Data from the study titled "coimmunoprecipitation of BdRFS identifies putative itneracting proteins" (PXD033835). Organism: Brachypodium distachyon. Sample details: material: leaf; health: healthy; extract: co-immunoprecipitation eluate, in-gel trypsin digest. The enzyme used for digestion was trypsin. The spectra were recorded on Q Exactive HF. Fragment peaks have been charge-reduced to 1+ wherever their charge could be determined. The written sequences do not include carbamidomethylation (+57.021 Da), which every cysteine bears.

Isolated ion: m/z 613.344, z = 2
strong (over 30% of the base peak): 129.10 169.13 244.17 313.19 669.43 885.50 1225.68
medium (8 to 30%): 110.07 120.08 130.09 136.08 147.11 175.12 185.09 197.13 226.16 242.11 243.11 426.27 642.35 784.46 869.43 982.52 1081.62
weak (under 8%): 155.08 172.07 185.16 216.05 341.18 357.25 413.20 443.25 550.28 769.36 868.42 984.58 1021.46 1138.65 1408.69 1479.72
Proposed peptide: SGPVTDPSKLPK, 99%
Modifications: none | Calculated monoisotopic mass: 1224.6714 Da | Share of listed intensity explained: 67% | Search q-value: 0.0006 | From protein: Glutamine synthetase (LOC100845598, I1IFI7) | Position in protein: 41-52 | Precursor neutral mass: 1224.673 Da | Termini: one end was not made by the enzyme | Residues whose order the peaks leave open: P7-K9
Marked peaks: 129.10 (y1-H2O), 130.09 (y1-NH3), 147.11 (y1), 226.16 (y2-H2O), 242.11 (b3), 244.17 (y2), 313.19 (a4), 341.18 (b4), 357.25 (y3), 413.20 (PVTD internal), 426.27 (PSKL internal), 669.43 (y6), 784.46 (y7), 869.43 (b9), 885.50 (y8), 982.52 (b10), 984.58 (y9), 1081.62 (y10), 1138.65 (y11), 1225.68 (parent)